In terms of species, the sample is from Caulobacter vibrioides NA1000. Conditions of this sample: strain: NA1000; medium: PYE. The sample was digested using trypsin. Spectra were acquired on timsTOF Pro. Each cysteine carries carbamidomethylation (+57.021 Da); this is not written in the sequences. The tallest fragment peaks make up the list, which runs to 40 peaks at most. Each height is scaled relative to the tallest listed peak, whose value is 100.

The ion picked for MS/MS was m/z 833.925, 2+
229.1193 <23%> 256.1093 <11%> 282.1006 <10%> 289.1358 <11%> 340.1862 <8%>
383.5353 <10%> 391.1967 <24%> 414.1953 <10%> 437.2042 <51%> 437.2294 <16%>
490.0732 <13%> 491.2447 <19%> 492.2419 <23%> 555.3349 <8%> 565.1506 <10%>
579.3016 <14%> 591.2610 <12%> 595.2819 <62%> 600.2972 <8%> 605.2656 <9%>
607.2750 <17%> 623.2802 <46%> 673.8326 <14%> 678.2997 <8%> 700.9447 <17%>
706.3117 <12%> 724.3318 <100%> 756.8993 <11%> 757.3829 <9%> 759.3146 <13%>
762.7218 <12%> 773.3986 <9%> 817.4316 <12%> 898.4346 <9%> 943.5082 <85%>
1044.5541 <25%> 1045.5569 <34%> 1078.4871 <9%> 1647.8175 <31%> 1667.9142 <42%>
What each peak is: [(229.1193, "int. LD"), (340.1862, "int. PEL"), (437.2042, "b4"), (491.2447, "y4"), (595.2819, "a5"), (605.2656, "b5-H2O"), (623.2802, "b5"), (706.3117, "b6-H2O"), (724.3318, "b6"), (943.5082, "y8"), (1044.5541, "y9")]
Leading candidate: (pyro)-QPLDWTPELLEQSK
Probability: 0.90
Other possibilities: none in contention
Modified residues: cyclisation to pyroglutamate on the N-terminus
Theoretical neutral mass: 1665.8250 Da
Bonds covered: 4 of 13
Neutral mass: 1665.835 Da
Residues whose order the peaks leave open: Q1-D4, P7-L10, E11-K14